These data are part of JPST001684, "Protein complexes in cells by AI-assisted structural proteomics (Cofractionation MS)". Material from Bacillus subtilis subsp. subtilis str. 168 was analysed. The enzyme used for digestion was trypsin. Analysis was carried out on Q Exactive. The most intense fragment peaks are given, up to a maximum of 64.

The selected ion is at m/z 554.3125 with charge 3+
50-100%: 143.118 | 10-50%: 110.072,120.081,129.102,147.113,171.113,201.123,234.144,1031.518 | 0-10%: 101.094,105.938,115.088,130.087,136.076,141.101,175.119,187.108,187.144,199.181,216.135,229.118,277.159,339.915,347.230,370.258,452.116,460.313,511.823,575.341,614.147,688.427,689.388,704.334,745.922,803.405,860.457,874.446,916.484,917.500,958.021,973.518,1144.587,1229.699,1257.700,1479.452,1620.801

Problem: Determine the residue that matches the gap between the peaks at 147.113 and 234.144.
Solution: The distance between the peaks is 87.031, which fits the residue mass of serine (S), 87.032.

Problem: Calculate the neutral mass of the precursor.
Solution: 1659.916 Da. Working: subtract the proton mass 1.00728 from the m/z, then multiply by 3.

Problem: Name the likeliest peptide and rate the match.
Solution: GIDGFRLDVIN[+0.9840]LISK
Confidence: 0.99

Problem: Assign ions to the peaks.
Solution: y1 147.113, y2 234.144, y3 347.230, y4 460.313, y5 575.341, y6 688.427, y13^2 745.922, b2 171.113, b8 874.446, b9 973.518, y1-H2O 129.102, y1-NH3 130.087, y2-H2O 216.135, a2 143.118, internal IS 201.123, internal ID 229.118, imm(F) 120.081

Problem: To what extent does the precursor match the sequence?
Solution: -2.3 ppm, based on a calculated m/z of 554.3138.

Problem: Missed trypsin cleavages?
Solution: 1, namely after R6.